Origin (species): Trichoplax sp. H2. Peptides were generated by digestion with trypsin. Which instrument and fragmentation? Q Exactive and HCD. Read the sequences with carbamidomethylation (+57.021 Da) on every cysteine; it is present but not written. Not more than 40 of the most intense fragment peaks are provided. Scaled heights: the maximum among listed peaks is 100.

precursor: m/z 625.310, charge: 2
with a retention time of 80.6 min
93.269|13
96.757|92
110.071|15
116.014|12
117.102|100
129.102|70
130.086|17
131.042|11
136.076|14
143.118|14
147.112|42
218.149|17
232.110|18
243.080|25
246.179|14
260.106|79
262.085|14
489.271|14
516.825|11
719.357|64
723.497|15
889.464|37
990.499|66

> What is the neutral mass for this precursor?
Result 1248.605 Da; calc: (m/z − 1.00728) × 2.

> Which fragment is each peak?
b2: 260.11
y1-H2O: 129.10
y9: 990.50
y6: 719.36
y1: 147.11
y8: 889.46
a2: 232.11
y1-NH3: 130.09
y2: 246.18
y4: 489.27
internal-CT: 262.09

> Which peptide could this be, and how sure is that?
VCTGITENEVK
Confidence: confident, 99%